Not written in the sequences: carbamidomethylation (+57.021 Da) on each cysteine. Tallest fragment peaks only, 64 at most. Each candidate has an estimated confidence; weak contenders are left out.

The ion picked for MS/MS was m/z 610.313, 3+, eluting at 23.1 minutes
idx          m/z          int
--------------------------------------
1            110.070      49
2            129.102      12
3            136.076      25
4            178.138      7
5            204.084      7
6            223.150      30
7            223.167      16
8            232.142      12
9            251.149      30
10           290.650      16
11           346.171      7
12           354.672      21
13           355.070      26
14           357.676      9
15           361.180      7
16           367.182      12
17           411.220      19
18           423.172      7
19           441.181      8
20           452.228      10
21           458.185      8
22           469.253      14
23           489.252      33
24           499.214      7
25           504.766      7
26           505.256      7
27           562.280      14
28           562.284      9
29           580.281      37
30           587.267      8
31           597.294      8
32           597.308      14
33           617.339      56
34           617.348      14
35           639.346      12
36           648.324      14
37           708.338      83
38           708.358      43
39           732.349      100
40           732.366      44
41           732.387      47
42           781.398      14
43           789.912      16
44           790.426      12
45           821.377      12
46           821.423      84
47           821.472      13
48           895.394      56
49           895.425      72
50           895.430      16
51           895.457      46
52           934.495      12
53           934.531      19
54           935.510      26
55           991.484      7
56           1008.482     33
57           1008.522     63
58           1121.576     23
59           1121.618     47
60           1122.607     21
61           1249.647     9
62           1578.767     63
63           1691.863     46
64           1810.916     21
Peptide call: HLGGSQELLNYKQEGR
Probability: 0.95
Calculated mass: 1827.9228 Da; Share of listed intensity explained: 26%; Bond coverage: 8 of 15; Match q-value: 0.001; Organism: Pongo pygmaeus
Fragment annotation: 1578.767 y14, 617.339 y5, 110.070 Imm-H, 1691.863 y15, 580.281 b6, 251.149 b2, 935.510 b9, 136.076 Imm-Y, 290.650 b6++, 789.912 y14++, 781.398 y14-NH3++, 562.280 b6-H2O, 232.142 y2, 452.228 b5, 1249.647 y10, 361.180 y3

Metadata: Species in the dataset: Pan troglodytes and Pongo pygmaeus. Recorded for this sample: material: seminal plasma. Digestion enzyme: trypsin. Note that the instrument was Orbitrap Fusion.